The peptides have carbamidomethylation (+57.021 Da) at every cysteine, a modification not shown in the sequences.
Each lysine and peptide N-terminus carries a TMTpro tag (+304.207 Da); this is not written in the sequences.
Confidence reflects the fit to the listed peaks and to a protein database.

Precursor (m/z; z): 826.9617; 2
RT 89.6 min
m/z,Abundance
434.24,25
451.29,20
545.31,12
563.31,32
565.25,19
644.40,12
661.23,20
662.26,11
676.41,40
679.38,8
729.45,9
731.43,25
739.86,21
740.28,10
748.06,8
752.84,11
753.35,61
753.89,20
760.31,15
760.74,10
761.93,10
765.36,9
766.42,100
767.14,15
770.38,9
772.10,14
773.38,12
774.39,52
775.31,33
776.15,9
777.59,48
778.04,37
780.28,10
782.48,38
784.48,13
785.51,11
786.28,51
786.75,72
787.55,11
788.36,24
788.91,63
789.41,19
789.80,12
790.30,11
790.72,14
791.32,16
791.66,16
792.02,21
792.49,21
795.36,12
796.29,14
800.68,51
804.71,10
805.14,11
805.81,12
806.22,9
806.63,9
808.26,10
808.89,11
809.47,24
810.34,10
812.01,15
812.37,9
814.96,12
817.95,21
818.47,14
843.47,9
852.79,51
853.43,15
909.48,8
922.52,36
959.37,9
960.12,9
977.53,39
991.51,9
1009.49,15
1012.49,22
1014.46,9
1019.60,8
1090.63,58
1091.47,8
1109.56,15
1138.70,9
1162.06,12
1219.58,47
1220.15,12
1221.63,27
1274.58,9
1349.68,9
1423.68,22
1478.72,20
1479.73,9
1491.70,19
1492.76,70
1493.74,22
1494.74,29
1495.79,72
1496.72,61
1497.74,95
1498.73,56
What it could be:
  EELFVSVLQER (prob. 99%)
PTMs: only the fixed ones
Explained intensity: 19%
Bonds covered: 8 of 10
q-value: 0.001
Taxon: Streptomyces formicae
Measured neutral mass: 1651.909 Da
Order not fixed by the main ion series: F4-V5, V7-L8
Peak annotations: b1 = 434.24; y4 or b2-H2O = 545.31; b2 = 563.31; y5 = 644.40; b3 = 676.41; y6 = 731.43; p-H2O^2 = 817.95; b5 = 922.52; y8 = 977.53; b6-H2O = 991.51; b6 = 1009.49; y9 = 1090.63; y9 iso1 = 1091.47; y10 = 1219.58; b8 = 1221.63; b9 = 1349.68; b10 = 1478.72; b10 iso1 = 1479.73

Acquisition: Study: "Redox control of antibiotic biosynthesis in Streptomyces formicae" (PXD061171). Sample origin: Streptomyces formicae. Recorded for this sample: material: whole-cell biomass; medium: SFM agar; time: 5 days growth. Protease: trypsin. Spectra were acquired by CID fragmentation; the instrument was Orbitrap Eclipse. Fragments were measured at unit resolution, so match them within 0.5 m/z.